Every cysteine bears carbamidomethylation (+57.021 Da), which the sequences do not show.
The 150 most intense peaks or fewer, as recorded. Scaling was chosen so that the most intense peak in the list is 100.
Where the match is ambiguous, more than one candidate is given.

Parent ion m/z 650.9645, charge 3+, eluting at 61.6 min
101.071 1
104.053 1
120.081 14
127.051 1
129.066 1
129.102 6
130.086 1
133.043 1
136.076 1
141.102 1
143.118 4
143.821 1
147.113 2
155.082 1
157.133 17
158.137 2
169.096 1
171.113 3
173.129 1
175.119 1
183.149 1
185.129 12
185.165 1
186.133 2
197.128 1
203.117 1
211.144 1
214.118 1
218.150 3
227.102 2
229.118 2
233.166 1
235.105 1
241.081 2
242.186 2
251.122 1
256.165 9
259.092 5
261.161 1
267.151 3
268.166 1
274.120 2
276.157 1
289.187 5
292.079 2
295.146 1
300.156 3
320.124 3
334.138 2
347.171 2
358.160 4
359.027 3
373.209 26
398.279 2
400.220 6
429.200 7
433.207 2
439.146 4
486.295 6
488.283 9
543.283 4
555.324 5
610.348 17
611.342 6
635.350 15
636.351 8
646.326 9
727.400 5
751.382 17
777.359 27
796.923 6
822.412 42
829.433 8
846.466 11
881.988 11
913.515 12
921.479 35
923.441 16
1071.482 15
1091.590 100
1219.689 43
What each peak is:
ion	m/z
y1	147.113
y2	276.157
y3	373.209
y4	486.295
y5	646.326
y6	777.359
y8	1071.482
b3	320.124
b4	433.207
y1-18	129.102
y1-17	130.086
imm. M	104.053
imm. F	120.081
imm. C(cam)	133.043
Ranking: {"GDFLCSSIFFMCLPEK": "firm"}
Calculated mass: 1949.8726 Da
Explained intensity: 18%
Cleavages seen: 9 of 15
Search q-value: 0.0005
Protein: Phosphate acetyltransferase (PPAR00522_LOCUS16379, A0A7S0VCB8)
Location: 397-412
Precursor neutral mass: 1949.872 Da
Residues the ladder does not order: G1-F3, C5-I8

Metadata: The sample originates from Polytomella sp. SAG 198.80. Proteins were digested with trypsin. Acquisition instrument: Q Exactive HF.